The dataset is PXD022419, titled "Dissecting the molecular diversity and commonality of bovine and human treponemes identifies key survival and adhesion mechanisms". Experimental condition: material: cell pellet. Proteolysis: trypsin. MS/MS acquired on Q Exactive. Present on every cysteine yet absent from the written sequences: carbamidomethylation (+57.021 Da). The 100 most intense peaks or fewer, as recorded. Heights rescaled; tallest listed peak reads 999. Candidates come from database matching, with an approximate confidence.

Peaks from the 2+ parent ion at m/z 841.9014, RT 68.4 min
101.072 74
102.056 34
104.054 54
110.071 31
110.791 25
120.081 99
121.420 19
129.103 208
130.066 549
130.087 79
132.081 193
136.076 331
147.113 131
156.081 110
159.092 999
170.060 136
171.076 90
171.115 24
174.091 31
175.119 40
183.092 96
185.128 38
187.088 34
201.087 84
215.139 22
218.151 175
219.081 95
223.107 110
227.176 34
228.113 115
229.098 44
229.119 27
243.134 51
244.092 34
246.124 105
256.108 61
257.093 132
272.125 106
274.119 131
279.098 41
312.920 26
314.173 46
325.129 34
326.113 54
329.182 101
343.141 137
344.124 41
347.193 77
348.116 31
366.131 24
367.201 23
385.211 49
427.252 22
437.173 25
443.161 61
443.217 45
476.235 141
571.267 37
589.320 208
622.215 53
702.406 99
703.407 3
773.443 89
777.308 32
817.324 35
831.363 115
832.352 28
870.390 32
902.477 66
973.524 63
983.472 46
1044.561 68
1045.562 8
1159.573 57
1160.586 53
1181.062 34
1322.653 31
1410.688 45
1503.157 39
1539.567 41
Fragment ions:
102.056 → imm. E
129.103 → y1-H2O
130.087 → y1-NH3
136.076 → imm. Y
147.113 → y1
159.092 → imm. W
185.128 → internal AL
201.087 → internal AE
215.139 → internal LE-CO
218.151 → y2
227.176 → internal LL
243.134 → internal LE
246.124 → a2
256.108 → b2-H2O
272.125 → internal AAE
274.119 → b2
279.098 → internal YD
314.173 → internal EAL
329.182 → y3-H2O
343.141 → b3-H2O
347.193 → y3
366.131 → internal SYD
385.211 → internal AEAL
443.217 → internal LEEA
476.235 → y4
589.320 → y5
702.406 → y6
703.407 → y6+i
773.443 → y7
902.477 → y8
973.524 → y9
1044.561 → y10
1045.562 → y10+i
1322.653 → y12
Possible peptides:
  WSSYDAAEALLEEAK - high
Modifications: none; Formula: C75H111N17O27; Calculated mass: 1681.7835 Da; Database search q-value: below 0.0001